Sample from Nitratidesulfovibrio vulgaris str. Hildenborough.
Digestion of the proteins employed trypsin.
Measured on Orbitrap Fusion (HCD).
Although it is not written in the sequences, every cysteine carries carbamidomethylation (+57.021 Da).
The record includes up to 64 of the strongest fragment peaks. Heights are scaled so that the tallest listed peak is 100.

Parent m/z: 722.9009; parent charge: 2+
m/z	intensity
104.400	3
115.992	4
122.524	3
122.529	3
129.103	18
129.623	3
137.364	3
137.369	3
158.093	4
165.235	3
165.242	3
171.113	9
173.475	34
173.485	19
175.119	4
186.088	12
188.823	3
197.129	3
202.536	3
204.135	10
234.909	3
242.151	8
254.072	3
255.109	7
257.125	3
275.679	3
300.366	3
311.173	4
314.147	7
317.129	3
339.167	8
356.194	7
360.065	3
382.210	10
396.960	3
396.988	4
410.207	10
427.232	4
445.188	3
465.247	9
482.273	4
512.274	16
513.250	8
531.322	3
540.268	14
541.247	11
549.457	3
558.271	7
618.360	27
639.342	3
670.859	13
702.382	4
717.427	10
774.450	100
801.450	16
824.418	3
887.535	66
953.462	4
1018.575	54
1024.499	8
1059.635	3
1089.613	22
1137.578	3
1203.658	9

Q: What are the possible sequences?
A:
1) LGANAMLGVSLATAR: 99%

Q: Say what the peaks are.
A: y1-NH3 158.09; b2 171.11; y1 175.12; internal-AN 186.09; b3 242.15; internal-ANA 257.13; internal-GANA 314.15; internal-NAM 317.13; b4-NH3 339.17; b4 356.19; b5-NH3 410.21; b5 427.23; y5 531.32; b6-NH3 541.25; b6 558.27; y6 618.36; y7 717.43; y8 774.45; y9 887.54; y10 1018.58; y11 1089.61; y12 1203.66

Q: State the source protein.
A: Enolase (eno, Q72F92), residues 106 to 120.

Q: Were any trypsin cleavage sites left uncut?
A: It has none.

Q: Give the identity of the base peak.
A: That's y8 at m/z 774.450, in other words the last 8 residues (GVSLATAR), charge 1+.

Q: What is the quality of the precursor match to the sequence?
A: Theoretical m/z = 722.9007, thus error = +0.3 ppm.